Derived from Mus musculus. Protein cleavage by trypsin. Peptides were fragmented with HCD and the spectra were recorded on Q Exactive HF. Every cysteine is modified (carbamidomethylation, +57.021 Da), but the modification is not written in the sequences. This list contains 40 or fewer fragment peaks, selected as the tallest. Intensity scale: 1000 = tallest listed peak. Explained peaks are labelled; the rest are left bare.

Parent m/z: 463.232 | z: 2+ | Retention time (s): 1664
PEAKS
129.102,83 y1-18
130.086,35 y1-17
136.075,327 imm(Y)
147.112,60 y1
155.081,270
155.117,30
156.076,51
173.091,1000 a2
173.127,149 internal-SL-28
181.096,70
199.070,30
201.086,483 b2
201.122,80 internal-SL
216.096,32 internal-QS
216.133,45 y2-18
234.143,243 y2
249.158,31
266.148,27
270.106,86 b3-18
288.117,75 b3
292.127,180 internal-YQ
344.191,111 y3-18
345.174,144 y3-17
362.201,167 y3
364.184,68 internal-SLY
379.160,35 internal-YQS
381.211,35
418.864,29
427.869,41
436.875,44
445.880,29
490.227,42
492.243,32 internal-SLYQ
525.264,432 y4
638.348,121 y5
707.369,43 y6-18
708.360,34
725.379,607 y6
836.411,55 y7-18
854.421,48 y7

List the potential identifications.
AESLYQSK
Conf.: 99%

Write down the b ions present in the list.
b2 and b3.